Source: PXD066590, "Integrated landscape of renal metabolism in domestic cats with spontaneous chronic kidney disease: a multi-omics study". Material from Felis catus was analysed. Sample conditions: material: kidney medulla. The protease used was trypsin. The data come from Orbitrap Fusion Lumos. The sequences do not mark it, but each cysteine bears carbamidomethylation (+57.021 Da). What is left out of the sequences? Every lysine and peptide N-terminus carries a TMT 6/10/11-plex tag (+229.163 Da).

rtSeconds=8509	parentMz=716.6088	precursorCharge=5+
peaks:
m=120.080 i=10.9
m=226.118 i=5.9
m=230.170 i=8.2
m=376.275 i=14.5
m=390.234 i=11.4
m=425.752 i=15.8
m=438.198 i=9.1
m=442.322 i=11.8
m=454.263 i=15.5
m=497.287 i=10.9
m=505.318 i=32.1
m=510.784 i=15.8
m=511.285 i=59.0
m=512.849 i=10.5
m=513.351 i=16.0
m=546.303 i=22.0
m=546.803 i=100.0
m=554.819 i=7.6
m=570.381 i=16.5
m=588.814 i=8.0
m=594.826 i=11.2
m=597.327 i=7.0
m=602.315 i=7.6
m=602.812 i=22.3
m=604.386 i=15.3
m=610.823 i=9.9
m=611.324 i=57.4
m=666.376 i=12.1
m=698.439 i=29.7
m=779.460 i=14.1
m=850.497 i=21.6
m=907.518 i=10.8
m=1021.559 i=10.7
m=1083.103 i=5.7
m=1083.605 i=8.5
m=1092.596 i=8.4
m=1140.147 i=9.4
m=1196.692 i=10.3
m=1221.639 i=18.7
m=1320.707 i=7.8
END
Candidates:
1. LVQQPQNASTFINRPALGILPPENFVEK - 90%
Modifications: only the fixed ones
Formula: C158[13C]8H266N40[15N]2O45
Monoisotopic mass: 3578.0026 Da
Precursor mass error: +1.4 ppm
Share of listed intensity explained: 28%
Backbone bonds with an ion: 9 of 27
Protein match: 4-aminobutyrate aminotransferase, mitochondrial (ABAT, A0ABI7WPM3)
Protein's organism: Felis catus
Precursor neutral mass: 3578.008 Da
Stretches of unproven order: L1-V2, P5-G18, P22-F25
What each peak is: 505.318 is y2 | 698.439 is b4 | 546.303 is y7++ | 570.381 is b3 | 604.386 is y3 | 376.275 is y1 | 442.322 is b2 | 594.826 is y8++ | 120.080 is imm. F | 438.198 is internal PPEN | 1083.605 is b18++ 13C | 230.170 is cleaved tag | 1083.103 is b18++